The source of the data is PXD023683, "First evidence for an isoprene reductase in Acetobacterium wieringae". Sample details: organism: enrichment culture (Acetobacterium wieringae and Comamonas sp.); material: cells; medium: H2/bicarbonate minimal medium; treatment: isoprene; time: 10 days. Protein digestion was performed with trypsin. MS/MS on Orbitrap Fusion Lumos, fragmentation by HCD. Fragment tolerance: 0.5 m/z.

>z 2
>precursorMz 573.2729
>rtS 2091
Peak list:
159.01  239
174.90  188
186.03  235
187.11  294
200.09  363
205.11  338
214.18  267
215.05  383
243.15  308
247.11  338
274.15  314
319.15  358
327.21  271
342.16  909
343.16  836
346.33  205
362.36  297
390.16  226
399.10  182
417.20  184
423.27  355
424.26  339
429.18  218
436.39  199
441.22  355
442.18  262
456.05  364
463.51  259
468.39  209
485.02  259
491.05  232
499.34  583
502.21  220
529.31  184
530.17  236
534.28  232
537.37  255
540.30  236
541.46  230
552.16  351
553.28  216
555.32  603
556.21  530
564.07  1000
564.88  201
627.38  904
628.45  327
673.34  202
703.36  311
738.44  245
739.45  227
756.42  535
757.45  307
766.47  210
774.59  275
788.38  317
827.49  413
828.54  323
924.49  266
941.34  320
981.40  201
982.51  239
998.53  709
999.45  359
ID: FGNAESVVHW
Confidence: secure, 99%
Mods: none
Chemical formula: C53H72N14O15
Precursor mass error: +1.0 ppm
Explained intensity: 40%
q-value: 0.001
Fragment assignments:
* 159.01 = W immonium
* 187.11 = b2-H2O or y1-H2O
* 205.11 = y1 or b2
* 319.15 = b3
* 342.16 = y2
* 390.16 = b4
* 423.27 = y3-H2O
* 441.22 = y3
* 502.21 = b5-NH3
* 540.30 = y4
* 564.07 = parent-H2O²⁺
* 627.38 = y5
* 628.45 = y5 M+1
* 756.42 = y6
* 757.45 = y6 M+1
* 827.49 = y7
* 924.49 = b9-NH3 or y8-NH3
* 941.34 = y8 or b9
* 998.53 = y9
* 999.45 = y9 M+1